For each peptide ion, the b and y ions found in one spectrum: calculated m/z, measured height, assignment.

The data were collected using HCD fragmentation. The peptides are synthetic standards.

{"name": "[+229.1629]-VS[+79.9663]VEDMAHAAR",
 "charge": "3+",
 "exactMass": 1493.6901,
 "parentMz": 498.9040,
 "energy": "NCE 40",
 "ms2": [[175.119,100.00,"y1+"],[227.630,75.98,"y4++"],[246.156,28.00,"y2+"],[263.148,13.00,"y5++"],[317.193,75.98,"y3+"],[328.668,8.00,"y6++"],[329.239,27.00,"b1+"],[386.182,5.00,"y7++"],[454.252,81.01,"y4+"],[496.237,3.00,"b2+"],[525.289,56.98,"y5+"],[656.330,18.01,"y6+"],[771.357,15.00,"y7+"],[839.375,12.00,"b5+"],[999.468,4.00,"y9+"]]}

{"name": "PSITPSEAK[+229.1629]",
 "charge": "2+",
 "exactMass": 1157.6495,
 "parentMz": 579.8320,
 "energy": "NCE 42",
 "ms2": [[185.092,83.01,"b2+"],[298.176,20.00,"b3+"],[376.276,42.99,"y1+"],[380.724,8.00,"y5++"],[399.224,8.00,"b4+"],[447.313,40.99,"y2+"],[576.355,20.00,"y3+"],[663.387,36.01,"y4+"],[760.440,100.00,"y5+"],[861.488,16.00,"y6+"]]}

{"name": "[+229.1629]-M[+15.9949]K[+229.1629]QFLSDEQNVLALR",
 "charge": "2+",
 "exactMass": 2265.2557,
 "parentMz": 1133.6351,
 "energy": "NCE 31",
 "ms2": [[175.119,31.01,"y1+"],[288.203,7.00,"y2+"],[359.240,12.00,"y3+"],[377.206,6.00,"b1+"],[472.324,10.00,"y4+"],[571.393,6.00,"y5+"],[685.436,5.00,"y6+"],[734.464,7.00,"b2+"],[813.494,22.00,"y7+"],[848.442,10.00,"b10++"],[862.522,7.00,"b3+"],[897.977,21.00,"b11++"],[942.537,100.00,"y8+"],[945.536,29.00,"y14++"],[954.519,15.00,"b12++"],[990.037,13.00,"b13++"],[1009.591,11.00,"b4+"],[1046.579,9.00,"b14++"],[1057.564,12.00,"y9+"],[1122.675,8.00,"b5+"],[1144.596,23.00,"y10+"],[1257.680,16.00,"y11+"],[1324.734,29.00,"b7+"],[1404.748,11.00,"y12+"],[1532.807,9.00,"y13+"]]}

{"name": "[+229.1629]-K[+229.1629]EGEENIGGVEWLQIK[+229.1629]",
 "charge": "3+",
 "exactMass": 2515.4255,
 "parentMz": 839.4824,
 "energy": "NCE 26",
 "ms2": [[294.218,1.00,"b1++"],[309.213,2.00,"y3++"],[358.739,5.00,"b2++"],[365.755,2.00,"y4++"],[376.276,47.00,"y1+"],[451.771,7.00,"b4++"],[458.795,4.00,"y5++"],[489.360,36.01,"y2+"],[516.292,10.00,"b5++"],[523.316,2.00,"y6++"],[573.314,28.00,"b6++"],[587.428,2.00,"b1+"],[617.418,56.98,"y3+"],[629.856,50.98,"b7++"],[658.367,22.00,"b8++"],[686.877,31.01,"b9++"],[730.502,36.01,"y4+"],[736.411,56.98,"b10++"],[800.933,100.00,"b11++"],[872.478,2.00,"y13++"],[893.972,45.00,"b12++"],[902.535,1.00,"b4+"],[916.582,24.00,"y5+"],[950.514,35.01,"b13++"],[1014.544,22.00,"b14++"],[1045.624,18.01,"y6+"],[1071.086,11.00,"b15++"],[1144.693,3.00,"y7+"],[1145.620,3.00,"b6+"],[1201.714,4.00,"y8+"],[1258.736,16.00,"y9+"],[1315.726,2.00,"b8+"],[1371.820,1.00,"y10+"],[1372.747,2.00,"b9+"],[1471.816,3.00,"b10+"],[1600.858,3.00,"b11+"]]}

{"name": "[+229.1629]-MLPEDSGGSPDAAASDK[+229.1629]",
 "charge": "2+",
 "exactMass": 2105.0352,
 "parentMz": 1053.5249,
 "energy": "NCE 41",
 "ms2": [[361.211,100.00,"b1+"],[376.276,50.00,"y1+"],[474.295,37.01,"b2+"],[491.303,7.00,"y2+"],[578.335,15.00,"y3+"],[649.372,11.00,"y4+"],[700.390,4.00,"b4+"],[720.409,7.00,"y5+"],[791.446,14.00,"y6+"],[815.417,13.00,"b5+"],[906.473,1.00,"y7+"],[959.471,1.00,"b7+"],[1003.526,10.00,"y8+"],[1016.492,2.00,"b8+"],[1103.524,1.00,"b9+"],[1204.601,2.00,"y11+"],[1315.604,2.00,"b11+"]]}

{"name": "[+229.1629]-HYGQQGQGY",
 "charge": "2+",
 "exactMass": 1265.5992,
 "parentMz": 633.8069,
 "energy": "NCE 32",
 "ms2": [[182.081,20.00,"y1+"],[239.103,18.01,"y2+"],[358.190,29.00,"b4++"],[367.161,3.00,"y3+"],[367.229,46.00,"b1+"],[422.219,58.98,"b5++"],[424.183,4.00,"y4+"],[450.730,87.99,"b6++"],[514.759,47.00,"b7++"],[530.292,38.99,"b2+"],[543.270,32.01,"b8++"],[552.241,5.00,"y5+"],[587.314,39.99,"b3+"],[715.372,100.00,"b4+"],[737.321,1.00,"y7+"],[843.431,62.01,"b5+"],[900.453,52.00,"b6+"],[1028.511,12.00,"b7+"],[1085.533,4.00,"b8+"]]}

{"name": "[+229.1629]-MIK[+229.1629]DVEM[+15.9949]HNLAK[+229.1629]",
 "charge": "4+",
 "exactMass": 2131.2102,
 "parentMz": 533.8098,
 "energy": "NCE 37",
 "ms2": [[361.211,3.00,"b1+"],[376.276,39.99,"y1+"],[406.253,6.00,"y5++"],[416.280,5.00,"b3++"],[447.313,81.98,"y2+"],[473.793,54.00,"b4++"],[474.295,21.00,"b2+"],[479.771,2.00,"y6++"],[486.933,5.00,"b8+++"],[523.328,28.00,"b5++"],[524.947,14.00,"b9+++"],[560.397,50.98,"y3+"],[562.642,2.00,"b10+++"],[587.849,100.00,"b6++"],[661.367,34.01,"b7++"],[674.440,37.01,"y4+"],[729.896,4.00,"b8++"],[811.499,3.00,"y5+"],[1174.691,1.00,"b6+"]]}

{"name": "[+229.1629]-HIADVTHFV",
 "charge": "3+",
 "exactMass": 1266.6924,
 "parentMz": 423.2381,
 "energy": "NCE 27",
 "ms2": [[118.086,1.00,"y1+"],[184.118,8.00,"b1++"],[240.660,15.00,"b2++"],[265.155,15.00,"y2+"],[276.179,14.00,"b3++"],[333.692,21.00,"b4++"],[367.229,100.00,"b1+"],[383.226,6.00,"b5++"],[402.214,10.00,"y3+"],[433.750,9.00,"b6++"],[480.313,14.00,"b2+"],[502.280,14.00,"b7++"],[503.261,10.00,"y4+"],[551.350,4.00,"b3+"],[602.330,5.00,"y5+"],[666.377,9.00,"b4+"],[717.357,17.00,"y6+"],[765.446,5.00,"b5+"],[788.394,11.00,"y7+"],[866.493,14.00,"b6+"]]}

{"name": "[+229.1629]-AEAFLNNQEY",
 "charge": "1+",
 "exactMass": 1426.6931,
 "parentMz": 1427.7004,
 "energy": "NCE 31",
 "ms2": [[301.207,11.00,"b1+"],[430.250,41.99,"b2+"],[501.287,64.99,"b3+"],[648.355,100.00,"b4+"],[761.440,54.98,"b5+"],[875.482,41.99,"b6+"],[989.525,33.01,"b7+"],[1117.584,21.00,"b8+"],[1246.627,23.00,"b9+"]]}

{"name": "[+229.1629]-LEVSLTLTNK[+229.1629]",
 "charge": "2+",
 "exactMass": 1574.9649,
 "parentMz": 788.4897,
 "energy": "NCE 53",
 "ms2": [[343.254,60.99,"b1+"],[376.276,15.00,"y1+"],[472.297,100.00,"b2+"],[490.319,10.00,"y2+"],[571.365,26.00,"b3+"],[591.366,6.00,"y3+"],[658.397,27.00,"b4+"],[771.481,5.00,"b5+"],[872.529,3.00,"b6+"]]}

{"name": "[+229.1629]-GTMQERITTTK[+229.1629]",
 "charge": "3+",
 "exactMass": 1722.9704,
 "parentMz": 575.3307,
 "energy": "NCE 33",
 "ms2": [[287.192,9.00,"b1+"],[376.276,54.98,"y1+"],[388.239,11.00,"b2+"],[466.745,100.00,"b6++"],[474.806,75.98,"y6++"],[477.323,50.00,"y2+"],[519.280,35.01,"b3+"],[523.287,13.00,"b7++"],[539.327,6.00,"y7++"],[573.811,12.00,"b8++"],[578.371,62.99,"y3+"],[647.338,40.99,"b4+"],[668.876,12.00,"y9++"],[674.858,11.00,"b10++"],[679.419,75.00,"y4+"],[719.400,11.00,"y10++"],[776.381,38.99,"b5+"],[792.503,34.01,"y5+"]]}

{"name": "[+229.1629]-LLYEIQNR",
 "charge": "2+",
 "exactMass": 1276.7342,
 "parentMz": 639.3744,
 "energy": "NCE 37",
 "ms2": [[175.119,46.00,"y1+"],[289.162,9.00,"y2+"],[343.254,60.01,"b1+"],[417.220,12.00,"y3+"],[456.338,37.99,"b2+"],[530.305,36.01,"y4+"],[619.402,29.00,"b3+"],[659.347,15.00,"y5+"],[748.444,100.00,"b4+"],[822.410,37.01,"y6+"],[935.495,49.00,"y7+"],[989.587,11.00,"b6+"]]}

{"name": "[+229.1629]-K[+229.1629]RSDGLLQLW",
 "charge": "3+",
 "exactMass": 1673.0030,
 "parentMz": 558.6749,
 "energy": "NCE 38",
 "ms2": [[205.097,29.00,"y1+"],[318.181,10.00,"y2+"],[415.784,1.00,"b3++"],[473.298,22.00,"b4++"],[501.808,7.00,"b5++"],[558.351,33.01,"b6++"],[614.893,58.01,"b7++"],[678.922,100.00,"b8++"],[735.464,6.00,"b9++"],[1115.694,2.00,"b6+"],[1228.778,3.00,"b7+"]]}

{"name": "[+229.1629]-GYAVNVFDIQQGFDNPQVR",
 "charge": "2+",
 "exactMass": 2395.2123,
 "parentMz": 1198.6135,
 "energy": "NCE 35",
 "ms2": [[175.119,18.01,"y1+"],[274.187,3.00,"y2+"],[287.192,16.00,"b1+"],[402.246,1.00,"y3+"],[450.255,34.01,"b2+"],[499.299,28.00,"y4+"],[521.292,54.98,"b3+"],[613.342,100.00,"y5+"],[620.361,38.99,"b4+"],[728.369,6.00,"y6+"],[734.403,56.01,"b5+"],[833.472,33.01,"b6+"],[875.437,3.00,"y7+"],[932.458,13.00,"y8+"],[980.540,14.00,"b7+"],[1060.517,9.00,"y9+"],[1095.567,60.99,"b8+"],[1188.576,15.00,"y10+"],[1208.651,16.00,"b9+"],[1301.660,50.00,"y11+"],[1336.710,11.00,"b10+"],[1416.687,16.00,"y12+"],[1464.768,6.00,"b11+"],[1521.790,3.00,"b12+"],[1563.755,27.00,"y13+"],[1662.823,10.00,"y14+"],[1668.858,2.00,"b13+"],[1776.866,18.99,"y15+"],[1783.885,9.00,"b14+"],[1875.935,8.00,"y16+"],[1897.928,4.00,"b15+"],[1946.972,6.00,"y17+"]]}